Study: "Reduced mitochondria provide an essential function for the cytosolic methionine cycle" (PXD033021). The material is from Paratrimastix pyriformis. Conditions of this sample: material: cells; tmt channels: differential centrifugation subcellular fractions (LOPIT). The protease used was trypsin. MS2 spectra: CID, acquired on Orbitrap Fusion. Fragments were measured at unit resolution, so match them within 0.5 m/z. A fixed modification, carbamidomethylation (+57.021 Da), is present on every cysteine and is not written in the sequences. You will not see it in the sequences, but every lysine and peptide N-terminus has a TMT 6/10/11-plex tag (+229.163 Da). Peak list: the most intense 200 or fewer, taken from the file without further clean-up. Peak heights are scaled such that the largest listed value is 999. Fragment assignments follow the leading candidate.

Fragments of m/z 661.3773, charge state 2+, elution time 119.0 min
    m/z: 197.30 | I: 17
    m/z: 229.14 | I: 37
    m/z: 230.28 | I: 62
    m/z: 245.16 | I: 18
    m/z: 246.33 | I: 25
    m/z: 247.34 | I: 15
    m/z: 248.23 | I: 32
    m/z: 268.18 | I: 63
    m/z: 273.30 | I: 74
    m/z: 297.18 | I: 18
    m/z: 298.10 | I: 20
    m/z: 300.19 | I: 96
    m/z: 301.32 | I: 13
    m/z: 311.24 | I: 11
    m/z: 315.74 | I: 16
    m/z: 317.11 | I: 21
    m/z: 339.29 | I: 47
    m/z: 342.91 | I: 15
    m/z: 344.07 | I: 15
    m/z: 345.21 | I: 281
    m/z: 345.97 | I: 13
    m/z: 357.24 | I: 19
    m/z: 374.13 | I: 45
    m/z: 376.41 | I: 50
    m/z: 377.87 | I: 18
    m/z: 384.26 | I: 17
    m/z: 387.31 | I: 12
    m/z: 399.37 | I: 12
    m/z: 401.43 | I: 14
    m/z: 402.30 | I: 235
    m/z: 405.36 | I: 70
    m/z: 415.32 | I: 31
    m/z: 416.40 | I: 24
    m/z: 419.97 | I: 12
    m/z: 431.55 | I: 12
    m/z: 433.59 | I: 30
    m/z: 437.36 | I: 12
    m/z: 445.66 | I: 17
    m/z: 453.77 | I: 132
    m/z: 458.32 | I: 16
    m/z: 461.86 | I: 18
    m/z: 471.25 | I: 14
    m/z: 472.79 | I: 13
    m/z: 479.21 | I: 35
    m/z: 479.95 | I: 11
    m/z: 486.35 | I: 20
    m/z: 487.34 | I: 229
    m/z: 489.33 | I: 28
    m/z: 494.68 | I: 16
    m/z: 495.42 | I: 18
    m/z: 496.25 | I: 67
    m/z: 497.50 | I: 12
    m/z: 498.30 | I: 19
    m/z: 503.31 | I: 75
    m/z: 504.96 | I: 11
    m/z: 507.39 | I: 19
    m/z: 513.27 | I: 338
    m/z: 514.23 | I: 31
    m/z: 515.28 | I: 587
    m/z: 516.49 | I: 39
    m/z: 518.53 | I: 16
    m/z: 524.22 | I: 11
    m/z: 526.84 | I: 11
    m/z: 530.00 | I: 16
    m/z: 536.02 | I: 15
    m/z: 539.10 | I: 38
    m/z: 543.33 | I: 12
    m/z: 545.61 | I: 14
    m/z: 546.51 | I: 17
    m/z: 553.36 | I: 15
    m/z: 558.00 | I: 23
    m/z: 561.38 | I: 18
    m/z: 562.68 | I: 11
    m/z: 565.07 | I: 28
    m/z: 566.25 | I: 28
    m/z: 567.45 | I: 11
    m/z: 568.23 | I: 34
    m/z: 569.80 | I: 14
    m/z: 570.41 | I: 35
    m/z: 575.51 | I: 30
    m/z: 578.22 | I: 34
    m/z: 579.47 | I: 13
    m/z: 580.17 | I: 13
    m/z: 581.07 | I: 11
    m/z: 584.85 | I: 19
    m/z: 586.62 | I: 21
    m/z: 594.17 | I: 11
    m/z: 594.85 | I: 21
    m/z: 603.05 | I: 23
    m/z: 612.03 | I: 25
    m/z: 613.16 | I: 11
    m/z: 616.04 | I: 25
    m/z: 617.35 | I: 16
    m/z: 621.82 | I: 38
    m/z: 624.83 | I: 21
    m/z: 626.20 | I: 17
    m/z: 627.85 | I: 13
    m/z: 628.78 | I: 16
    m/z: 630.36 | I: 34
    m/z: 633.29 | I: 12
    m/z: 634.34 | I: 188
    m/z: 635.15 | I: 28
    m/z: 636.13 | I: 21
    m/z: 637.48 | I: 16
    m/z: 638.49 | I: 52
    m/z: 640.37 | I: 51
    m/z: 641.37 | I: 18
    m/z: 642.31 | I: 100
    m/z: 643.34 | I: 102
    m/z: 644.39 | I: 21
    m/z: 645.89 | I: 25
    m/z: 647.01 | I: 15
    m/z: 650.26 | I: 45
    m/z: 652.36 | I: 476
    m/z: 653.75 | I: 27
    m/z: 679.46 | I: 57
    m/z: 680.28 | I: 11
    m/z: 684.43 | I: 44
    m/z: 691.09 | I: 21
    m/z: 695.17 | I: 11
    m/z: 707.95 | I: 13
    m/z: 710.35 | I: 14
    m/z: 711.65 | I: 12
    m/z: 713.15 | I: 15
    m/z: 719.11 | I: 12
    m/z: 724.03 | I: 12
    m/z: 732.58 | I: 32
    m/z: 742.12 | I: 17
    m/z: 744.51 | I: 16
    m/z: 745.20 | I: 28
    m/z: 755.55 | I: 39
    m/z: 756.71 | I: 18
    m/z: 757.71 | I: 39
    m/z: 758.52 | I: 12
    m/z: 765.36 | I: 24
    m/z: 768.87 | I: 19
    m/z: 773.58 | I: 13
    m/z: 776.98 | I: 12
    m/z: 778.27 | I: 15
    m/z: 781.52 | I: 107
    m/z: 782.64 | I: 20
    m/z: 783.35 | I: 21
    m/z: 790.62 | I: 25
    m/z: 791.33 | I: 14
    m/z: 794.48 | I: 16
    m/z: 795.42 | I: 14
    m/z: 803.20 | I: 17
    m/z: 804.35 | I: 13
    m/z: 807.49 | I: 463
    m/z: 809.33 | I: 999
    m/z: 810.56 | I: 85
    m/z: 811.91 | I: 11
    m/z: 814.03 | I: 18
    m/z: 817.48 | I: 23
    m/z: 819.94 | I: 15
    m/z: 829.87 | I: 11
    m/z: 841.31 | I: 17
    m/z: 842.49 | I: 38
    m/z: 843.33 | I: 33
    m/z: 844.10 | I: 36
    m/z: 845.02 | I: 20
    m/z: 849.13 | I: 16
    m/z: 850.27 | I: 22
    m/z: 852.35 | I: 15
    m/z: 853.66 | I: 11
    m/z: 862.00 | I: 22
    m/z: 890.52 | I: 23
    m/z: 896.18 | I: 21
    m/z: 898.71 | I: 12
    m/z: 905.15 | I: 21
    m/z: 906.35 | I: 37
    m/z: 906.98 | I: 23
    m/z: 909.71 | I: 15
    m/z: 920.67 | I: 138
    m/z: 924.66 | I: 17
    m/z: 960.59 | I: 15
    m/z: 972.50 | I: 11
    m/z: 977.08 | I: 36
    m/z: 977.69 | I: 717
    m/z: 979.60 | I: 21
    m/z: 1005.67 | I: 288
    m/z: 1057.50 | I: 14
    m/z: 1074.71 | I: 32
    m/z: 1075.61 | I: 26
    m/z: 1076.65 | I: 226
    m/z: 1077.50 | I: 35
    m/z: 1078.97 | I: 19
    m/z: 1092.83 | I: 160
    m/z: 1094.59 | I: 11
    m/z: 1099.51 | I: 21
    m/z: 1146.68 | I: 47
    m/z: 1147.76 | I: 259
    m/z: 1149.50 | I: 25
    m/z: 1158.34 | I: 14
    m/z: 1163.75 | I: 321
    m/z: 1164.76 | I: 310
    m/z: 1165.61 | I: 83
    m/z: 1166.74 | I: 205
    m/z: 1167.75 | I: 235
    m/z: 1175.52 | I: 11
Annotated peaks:
809.33 → b5
977.69 → y9
515.28 → b3
652.36 → p-18^2+
807.49 → y7
513.27 → y5
1005.67 → b7
345.21 → b1
1147.76 → b9
402.30 → b2
487.34 → a3
1076.65 → b8
634.34 → a4
920.67 → y8
781.52 → a5
643.34 → y6-17
300.19 → y3-17
229.14 → y2-17
1077.50 → b8 M+1
514.23 → y5 M+1
246.33 → y2
Suggested sequence: DGLFFPVAAR
Match probability: 0.99
Other possibilities: none in contention
Monoisotopic mass: 1320.7393 Da | Intensity explained: 52% | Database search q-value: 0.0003 | Protein match: Amino acid transporter (PAPYR_111, A0ABQ8UUV7) | Position in protein: 367-376 | Neutral mass: 1320.740 Da | Stretches of unproven order: P6-V7